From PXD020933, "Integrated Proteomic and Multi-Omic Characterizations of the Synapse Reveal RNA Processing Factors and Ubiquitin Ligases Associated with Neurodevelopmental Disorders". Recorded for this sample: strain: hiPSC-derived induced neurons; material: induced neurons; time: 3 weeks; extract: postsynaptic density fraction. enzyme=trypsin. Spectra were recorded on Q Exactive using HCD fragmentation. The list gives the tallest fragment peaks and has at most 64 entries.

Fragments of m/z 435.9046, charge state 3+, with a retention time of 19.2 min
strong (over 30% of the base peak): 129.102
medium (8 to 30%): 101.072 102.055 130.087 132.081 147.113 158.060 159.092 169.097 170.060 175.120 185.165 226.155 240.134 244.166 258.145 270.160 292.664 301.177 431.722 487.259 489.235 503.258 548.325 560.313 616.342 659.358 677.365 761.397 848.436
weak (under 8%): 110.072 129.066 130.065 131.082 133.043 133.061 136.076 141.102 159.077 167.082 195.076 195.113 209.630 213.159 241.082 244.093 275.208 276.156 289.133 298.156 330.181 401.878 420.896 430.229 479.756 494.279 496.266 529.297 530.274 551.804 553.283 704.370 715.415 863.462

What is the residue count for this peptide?
10 residues in total.

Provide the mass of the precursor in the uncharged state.
Taking the proton mass 1.00728 off the m/z and then multiplying by 3 gives 1304.692 Da.

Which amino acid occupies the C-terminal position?
Residue: lysine (K).

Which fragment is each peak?
147.113 -> y1 +K | 275.208 -> y2 +K | 548.325 -> y4 +LC(cam) | 677.365 -> y5 +E | 863.462 -> y7 +SV | 496.266 -> y8++ +Q | 560.313 -> y9++ +K | 530.274 -> b4 | 129.102 -> y1-H2O | 130.087 -> y1-NH3 | 659.358 -> y5-H2O | 330.181 -> y5-H2O++ | 487.259 -> y8-H2O++ | 551.804 -> y9-NH3++ | 298.156 -> b2-NH3 | 430.229 -> p-NH3+++ | 101.072 -> immonium Q | 102.055 -> immonium E | 133.043 -> immonium C(cam) | 159.092 -> immonium W

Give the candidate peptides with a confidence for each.
WKQSVELC(cam)KK
Confidence in the match: high

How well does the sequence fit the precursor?
Expected m/z 435.9043; deviation +0.7 ppm.

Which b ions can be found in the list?
b4.

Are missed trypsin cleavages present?
Missed cleavage count: 2; located after K2 and K9.

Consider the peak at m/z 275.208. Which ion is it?
The annotation at m/z 275.208 is y2, which stands for the last 2 residues (KK), charge 1+.